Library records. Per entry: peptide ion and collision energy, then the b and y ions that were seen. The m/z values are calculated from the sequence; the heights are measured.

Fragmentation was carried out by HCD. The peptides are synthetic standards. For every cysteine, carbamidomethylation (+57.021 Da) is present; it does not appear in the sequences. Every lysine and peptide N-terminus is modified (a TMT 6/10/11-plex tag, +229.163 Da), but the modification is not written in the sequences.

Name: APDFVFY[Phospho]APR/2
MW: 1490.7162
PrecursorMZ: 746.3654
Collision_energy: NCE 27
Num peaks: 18
175.119 10 y1
272.172 15 y2
301.207 100 b1
343.209 6 y3
513.287 63 b3
586.238 6 y4
596.265 7 y9++
660.355 8 b4
733.307 14 y5
759.424 17 b5
832.375 8 y6
906.492 7 b6
979.444 46 y7
1094.471 2 y8
1149.522 7 b7
1191.523 61 y9
1220.559 13 b8
1317.612 3 b9

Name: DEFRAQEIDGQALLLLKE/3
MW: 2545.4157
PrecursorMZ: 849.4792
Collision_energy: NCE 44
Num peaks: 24
345.197 33 b1
389.208 15 b4++
474.240 32 b2
488.756 7 b6++
505.318 51 y2
553.277 39 b7++
609.819 11 b8++
618.402 38 y3
621.308 17 b3
667.333 97 b9++
695.844 27 b10++
731.486 34 y4
759.873 100 b11++
777.409 5 b4
795.391 66 b12++
844.570 16 y5
848.446 7 b5
851.934 24 b13++
908.476 7 b14++
957.655 7 y6
976.505 4 b6
1105.548 9 b7
1333.659 16 b9
1390.680 5 b10

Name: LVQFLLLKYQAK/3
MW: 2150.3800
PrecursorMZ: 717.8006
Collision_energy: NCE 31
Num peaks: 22
343.254 65 b1
376.276 32 y1
442.323 46 b2
447.313 32 y2
548.350 38 y5++
570.381 30 b3
575.371 32 y3
604.892 38 y6++
661.434 32 y7++
707.484 97 b8++
738.435 68 y4
789.015 43 b9++
791.510 41 y9++
830.534 27 b5
853.044 41 b10++
855.540 70 y10++
888.563 30 b11++
905.074 100 y11++
943.618 30 b6
1056.702 16 b7
1095.693 19 y5
1321.861 5 y7

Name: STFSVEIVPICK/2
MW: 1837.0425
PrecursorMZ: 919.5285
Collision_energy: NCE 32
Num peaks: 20
317.202 9 b1
376.276 12 y1
418.250 11 b2
536.306 20 y2
565.318 12 b3
649.390 2 y3
652.350 18 b4
746.443 100 y4
751.419 16 b5
845.512 24 y5
880.461 39 b6
958.596 11 y6
993.545 39 b7
1087.638 14 y7
1092.614 49 b8
1186.707 5 y8
1273.739 7 y9
1302.751 3 b10
1420.807 3 y10
1521.855 2 y11

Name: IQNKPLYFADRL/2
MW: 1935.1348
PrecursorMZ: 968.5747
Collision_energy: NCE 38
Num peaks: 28
288.203 100 y2
343.254 47 b1
403.230 6 y3
471.313 29 b2
474.267 7 y4
576.879 20 b6++
585.356 19 b3
621.336 9 y5
658.411 25 b7++
676.400 6 y9++
731.945 18 b8++
733.422 6 y10++
767.463 10 b9++
784.399 7 y6
797.451 14 y11++
824.977 30 b10++
897.483 3 y7
903.027 14 b11++
942.614 30 b4
994.536 41 y8
1039.666 3 b5
1152.750 7 b6
1315.814 4 b7
1351.794 7 y9
1462.882 2 b8
1465.836 6 y10
1593.895 15 y11
1648.946 12 b10

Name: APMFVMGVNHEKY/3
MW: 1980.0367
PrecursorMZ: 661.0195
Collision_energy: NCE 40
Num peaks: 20
301.207 58 b1
398.260 5 b2
403.224 15 y4++
460.245 7 y5++
529.301 53 b3
539.339 60 y2
603.811 3 y8++
668.382 53 y3
676.369 100 b4
721.860 3 b11++
775.437 55 b5
805.441 22 y4
906.478 14 b6
919.484 16 y5
963.499 30 b7
1018.552 3 y6
1062.568 5 b8
1075.573 10 y7
1176.611 6 b9
1206.614 6 y8